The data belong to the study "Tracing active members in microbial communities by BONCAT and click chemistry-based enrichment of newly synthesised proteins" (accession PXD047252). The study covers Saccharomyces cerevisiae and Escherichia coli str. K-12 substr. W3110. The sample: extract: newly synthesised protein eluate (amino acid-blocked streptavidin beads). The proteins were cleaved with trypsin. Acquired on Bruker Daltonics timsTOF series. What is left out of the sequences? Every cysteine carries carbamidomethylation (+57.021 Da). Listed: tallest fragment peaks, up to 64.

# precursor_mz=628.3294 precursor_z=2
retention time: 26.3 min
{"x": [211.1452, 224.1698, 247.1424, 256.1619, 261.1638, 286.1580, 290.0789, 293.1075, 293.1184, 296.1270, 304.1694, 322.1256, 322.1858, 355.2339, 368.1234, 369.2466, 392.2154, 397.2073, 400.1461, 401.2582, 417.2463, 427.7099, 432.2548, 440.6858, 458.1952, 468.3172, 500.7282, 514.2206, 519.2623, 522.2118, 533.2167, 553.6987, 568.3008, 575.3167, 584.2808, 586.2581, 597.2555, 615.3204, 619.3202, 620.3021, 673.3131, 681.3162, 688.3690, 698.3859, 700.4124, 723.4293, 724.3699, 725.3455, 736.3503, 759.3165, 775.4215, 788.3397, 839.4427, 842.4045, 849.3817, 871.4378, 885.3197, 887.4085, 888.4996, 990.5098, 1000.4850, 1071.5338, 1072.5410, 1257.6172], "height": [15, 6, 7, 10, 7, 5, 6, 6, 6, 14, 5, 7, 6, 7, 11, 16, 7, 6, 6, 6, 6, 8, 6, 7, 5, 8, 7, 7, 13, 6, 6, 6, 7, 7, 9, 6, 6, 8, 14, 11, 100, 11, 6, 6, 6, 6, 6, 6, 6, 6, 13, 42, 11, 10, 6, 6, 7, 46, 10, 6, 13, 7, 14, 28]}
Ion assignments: b3 at 256.16, int AALV at 355.23, b4 at 369.25, b5 at 468.32, precursor-H2O++ at 619.32, y7 at 673.31, y8 at 788.34, y9 at 887.41, y10 at 1000.49, y11 at 1071.53
Proposed peptide: LAALVDPGGDAEK (prob. 90%)
PTMs: none
Molecular formula: C54H90N14O20
Monoisotopic mass: 1254.6456 Da
Mass error: -1.1 ppm
Share of listed intensity explained: 38%
Bonds covered: 5 of 12